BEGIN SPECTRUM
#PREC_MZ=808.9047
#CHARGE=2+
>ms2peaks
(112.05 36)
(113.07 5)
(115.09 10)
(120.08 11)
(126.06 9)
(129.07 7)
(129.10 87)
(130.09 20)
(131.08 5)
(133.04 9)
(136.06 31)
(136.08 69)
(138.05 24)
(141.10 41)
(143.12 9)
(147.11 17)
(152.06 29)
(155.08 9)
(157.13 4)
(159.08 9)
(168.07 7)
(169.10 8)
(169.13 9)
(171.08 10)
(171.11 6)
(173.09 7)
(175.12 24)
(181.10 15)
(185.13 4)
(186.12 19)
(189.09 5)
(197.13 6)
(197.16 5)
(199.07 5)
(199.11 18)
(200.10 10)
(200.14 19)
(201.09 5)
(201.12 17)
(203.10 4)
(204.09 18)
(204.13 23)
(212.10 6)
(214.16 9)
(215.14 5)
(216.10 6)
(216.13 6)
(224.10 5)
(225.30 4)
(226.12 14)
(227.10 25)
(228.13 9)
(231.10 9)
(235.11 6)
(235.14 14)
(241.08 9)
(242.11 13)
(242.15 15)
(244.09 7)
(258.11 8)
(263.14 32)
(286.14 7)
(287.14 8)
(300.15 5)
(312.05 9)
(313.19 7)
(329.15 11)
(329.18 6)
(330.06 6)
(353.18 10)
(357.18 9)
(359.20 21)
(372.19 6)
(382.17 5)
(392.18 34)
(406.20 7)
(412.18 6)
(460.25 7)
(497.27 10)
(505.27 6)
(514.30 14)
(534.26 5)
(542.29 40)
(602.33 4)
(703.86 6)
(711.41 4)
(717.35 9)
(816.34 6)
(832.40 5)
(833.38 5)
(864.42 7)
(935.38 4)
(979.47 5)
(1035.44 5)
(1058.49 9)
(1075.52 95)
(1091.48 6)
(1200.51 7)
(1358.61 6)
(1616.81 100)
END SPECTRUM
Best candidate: K[Carbamidomethyl]GEGLPNFDNNNIK
Confidence in the match: less likely, 35%
Runners-up: [Carbamidomethyl]-KGEGLPNFDNNNIK (less likely, 30%); KGE[Carbamidomethyl]GLPNFDNNNIK (less likely, 10%); other (less likely, 25%)
Measured neutral mass: 1615.795 Da
Peaks accounted for (first sequence): 120.08 -> immonium F; 129.10 -> y1-H2O; 130.09 -> y1-NH3; 147.11 -> y1; 226.12 -> b2-NH3; 372.19 -> b3; 412.18 -> b4-NH3; 514.30 -> a5; 542.29 -> b5; 602.33 -> y5; 717.35 -> y6; 864.42 -> y7; 1058.49 -> y9-NH3; 1075.52 -> y9; 1616.81 -> precursor

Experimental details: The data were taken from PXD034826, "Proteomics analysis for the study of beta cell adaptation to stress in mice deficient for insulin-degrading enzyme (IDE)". The biological source of the sample is Mus musculus. Sample details: strain: NOD; material: pancreatic islets. The protein sample was treated with trypsin for digestion. Note that the instrument was timsTOF. Peaks come from MaxQuant's processed lists, in which most multiply charged fragments are given as 1+.